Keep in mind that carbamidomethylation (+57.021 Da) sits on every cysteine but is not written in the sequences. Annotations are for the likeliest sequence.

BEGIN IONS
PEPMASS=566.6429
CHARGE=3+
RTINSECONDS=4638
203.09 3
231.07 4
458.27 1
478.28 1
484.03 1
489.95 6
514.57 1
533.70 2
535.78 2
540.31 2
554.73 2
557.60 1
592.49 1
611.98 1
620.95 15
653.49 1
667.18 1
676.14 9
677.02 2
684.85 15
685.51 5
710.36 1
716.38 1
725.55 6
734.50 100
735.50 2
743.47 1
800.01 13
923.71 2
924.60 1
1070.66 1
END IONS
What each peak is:
mz,ion
620.95,y12++
684.85,y13++ +Q
734.50,y14++ +V
489.95,y14+++
800.01,y15++ +M
231.07,b2 +VM
676.14,y13-H2O++
725.55,y14-H2O++
203.09,a2
Peptide call: VMVQGITGSTALFHTK[Label:13C(6)15N(2)] (prob. 0.99)
Formula: C69[13C]6H124N18[15N]2O22S; Matched intensity: 83%; Backbone bonds with an ion: 4 of 15; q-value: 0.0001; From protein: Succinate--CoA ligase [ADP-forming] subunit alpha (sucD, P66866); Neutral mass: 1696.907 Da; Order taken from the database: G5-K16

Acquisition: Sample: Staphylococcus aureus subsp. aureus str. Newman. Proteins were digested with trypsin. MS2 fragmentation method: CID. Low-resolution MS/MS; allow 0.5 m/z on fragment masses.